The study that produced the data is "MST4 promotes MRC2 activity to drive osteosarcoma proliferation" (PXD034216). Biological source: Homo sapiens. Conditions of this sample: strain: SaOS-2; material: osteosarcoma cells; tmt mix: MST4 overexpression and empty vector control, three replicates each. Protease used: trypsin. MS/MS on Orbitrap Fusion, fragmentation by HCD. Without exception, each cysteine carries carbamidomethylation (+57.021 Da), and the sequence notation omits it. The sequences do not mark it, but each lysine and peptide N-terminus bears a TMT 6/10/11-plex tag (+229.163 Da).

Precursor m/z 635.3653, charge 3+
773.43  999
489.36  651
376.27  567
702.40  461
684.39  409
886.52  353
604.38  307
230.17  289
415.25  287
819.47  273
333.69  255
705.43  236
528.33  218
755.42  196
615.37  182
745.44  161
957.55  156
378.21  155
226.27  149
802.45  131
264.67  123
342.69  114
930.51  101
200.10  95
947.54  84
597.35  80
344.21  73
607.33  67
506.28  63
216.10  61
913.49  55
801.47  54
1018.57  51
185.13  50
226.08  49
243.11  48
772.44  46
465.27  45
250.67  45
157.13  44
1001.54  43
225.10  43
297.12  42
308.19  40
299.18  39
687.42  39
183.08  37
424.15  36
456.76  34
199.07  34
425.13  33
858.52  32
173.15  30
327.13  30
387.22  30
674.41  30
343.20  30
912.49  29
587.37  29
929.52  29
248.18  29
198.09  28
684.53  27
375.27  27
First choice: NALSSALAQNTDLK
Assignment confidence: firm, 99%
Modified residues: only the fixed ones | Error: -2.1 ppm | Explained intensity: 80% | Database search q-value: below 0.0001 | Protein's organism: Homo sapiens | Precursor neutral mass: 1903.074 Da | Order not shown by the fragments: none
Fragment assignments:
  157.13 internal AL-CO
  185.13 internal AL
  198.09 internal NT-H2O
  200.10 internal AQ
  216.10 internal NT
  230.17 tag ion
  243.11 internal QN
  344.21 b_1+
  376.27 y_1+
  415.25 b_2+
  465.27 y_6-H2O++
  489.36 y_2+
  528.33 b_3+
  587.37 a_4+
  597.35 b_4-H2O+
  604.38 y_3+
  615.37 b_4+
  684.39 b_5-H2O+
  687.42 y_4-H2O+
  702.40 b_5+
  705.43 y_4+
  745.44 a_6+
  755.42 b_6-H2O+
  773.43 b_6+
  801.47 y_5-H2O+
  802.45 y_5-NH3+
  819.47 y_5+
  858.52 a_7+
  886.52 b_7+
  929.52 y_6-H2O+
  930.51 y_6-NH3+
  947.54 y_6+
  957.55 b_8+
  1001.54 y_7-NH3+
  1018.57 y_7+